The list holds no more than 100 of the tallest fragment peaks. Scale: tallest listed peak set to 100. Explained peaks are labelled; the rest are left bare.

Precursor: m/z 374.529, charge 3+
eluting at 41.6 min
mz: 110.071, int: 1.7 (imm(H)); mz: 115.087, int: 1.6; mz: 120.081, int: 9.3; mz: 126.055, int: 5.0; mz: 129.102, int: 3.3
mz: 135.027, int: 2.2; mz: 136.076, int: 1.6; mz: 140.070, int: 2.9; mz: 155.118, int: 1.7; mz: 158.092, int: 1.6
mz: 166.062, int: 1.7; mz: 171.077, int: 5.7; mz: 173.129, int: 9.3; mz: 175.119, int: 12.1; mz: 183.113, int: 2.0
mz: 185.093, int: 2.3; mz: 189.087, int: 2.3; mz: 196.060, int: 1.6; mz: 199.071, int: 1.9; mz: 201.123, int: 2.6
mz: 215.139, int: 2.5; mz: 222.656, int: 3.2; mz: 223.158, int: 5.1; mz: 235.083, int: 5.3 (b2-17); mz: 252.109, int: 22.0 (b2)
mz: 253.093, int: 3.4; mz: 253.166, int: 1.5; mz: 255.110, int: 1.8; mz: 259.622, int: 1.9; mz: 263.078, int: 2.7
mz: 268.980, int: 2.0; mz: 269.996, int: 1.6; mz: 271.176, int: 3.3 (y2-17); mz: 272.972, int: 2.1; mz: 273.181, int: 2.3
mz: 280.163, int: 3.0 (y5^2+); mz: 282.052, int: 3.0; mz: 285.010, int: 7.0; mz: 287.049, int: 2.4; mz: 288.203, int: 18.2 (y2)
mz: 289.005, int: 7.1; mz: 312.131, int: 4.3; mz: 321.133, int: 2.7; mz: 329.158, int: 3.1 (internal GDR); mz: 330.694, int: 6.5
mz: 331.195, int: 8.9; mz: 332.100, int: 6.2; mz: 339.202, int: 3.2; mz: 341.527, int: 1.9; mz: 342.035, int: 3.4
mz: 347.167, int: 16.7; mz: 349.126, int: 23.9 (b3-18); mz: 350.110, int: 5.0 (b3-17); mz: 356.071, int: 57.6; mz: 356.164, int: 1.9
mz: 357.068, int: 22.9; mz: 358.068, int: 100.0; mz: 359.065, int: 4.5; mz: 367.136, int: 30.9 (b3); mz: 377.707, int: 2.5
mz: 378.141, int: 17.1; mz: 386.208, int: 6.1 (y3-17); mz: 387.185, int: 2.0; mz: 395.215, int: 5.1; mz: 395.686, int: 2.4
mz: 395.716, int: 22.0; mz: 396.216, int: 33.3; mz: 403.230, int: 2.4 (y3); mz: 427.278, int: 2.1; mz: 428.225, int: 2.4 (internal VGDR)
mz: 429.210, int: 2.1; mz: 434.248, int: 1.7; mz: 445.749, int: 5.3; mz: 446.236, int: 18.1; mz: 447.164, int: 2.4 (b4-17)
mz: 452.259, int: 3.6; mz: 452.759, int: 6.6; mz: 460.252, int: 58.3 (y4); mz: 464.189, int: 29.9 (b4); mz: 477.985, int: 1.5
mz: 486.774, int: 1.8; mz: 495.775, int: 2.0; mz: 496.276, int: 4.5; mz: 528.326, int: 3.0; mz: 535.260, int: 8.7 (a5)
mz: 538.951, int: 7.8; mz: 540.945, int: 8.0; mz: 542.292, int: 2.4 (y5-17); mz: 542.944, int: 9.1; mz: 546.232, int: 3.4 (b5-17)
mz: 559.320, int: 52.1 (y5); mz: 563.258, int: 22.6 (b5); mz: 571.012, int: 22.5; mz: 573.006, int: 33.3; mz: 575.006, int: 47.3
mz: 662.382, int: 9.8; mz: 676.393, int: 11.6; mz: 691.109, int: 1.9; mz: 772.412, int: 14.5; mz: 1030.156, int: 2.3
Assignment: NHDPVVGDRL
Chance of being right: 0.99
Chemical formula: C47H76N16O16 | Cleavages seen: 7 of 9 | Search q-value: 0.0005 | Measured neutral mass: 1120.565 Da | Order not shown by the fragments: N1-H2, R9-L10

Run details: The origin of the sample is Homo sapiens. Sample preparation did not include digestion with a protease. Instrument of acquisition: Orbitrap Ascend.